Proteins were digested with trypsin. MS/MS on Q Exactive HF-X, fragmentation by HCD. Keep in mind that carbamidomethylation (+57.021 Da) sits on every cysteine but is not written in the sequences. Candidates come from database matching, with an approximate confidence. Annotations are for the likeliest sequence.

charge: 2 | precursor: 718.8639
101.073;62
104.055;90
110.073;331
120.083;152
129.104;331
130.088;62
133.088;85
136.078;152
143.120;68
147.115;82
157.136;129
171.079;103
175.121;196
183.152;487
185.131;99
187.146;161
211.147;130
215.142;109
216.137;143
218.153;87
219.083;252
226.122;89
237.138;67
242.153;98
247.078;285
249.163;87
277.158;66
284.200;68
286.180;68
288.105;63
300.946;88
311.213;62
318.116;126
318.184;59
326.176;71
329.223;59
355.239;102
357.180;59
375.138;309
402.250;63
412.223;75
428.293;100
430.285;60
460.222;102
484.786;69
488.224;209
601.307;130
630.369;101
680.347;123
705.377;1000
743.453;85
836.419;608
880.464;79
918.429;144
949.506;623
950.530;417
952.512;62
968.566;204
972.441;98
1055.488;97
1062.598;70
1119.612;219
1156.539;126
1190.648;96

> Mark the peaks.
101.073,immonium Q
104.055,immonium M
136.078,immonium Y
175.121,y1
219.083,a2
226.122,PQ internal
242.153,AGL internal
247.078,b2
284.200,GLL internal
318.116,b3
355.239,AGLL internal
375.138,b4
488.224,b5
601.307,b6
705.377,y6
836.419,y7
949.506,y8
1062.598,y9
1119.612,y10
1190.648,y11

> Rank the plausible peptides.
DMAGLLMPQAAYR, near certain, 99%

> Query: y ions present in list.
y1, y6, y7, y8, y9, y10 and y11.

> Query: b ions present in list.
b2, b3, b4, b5 and b6.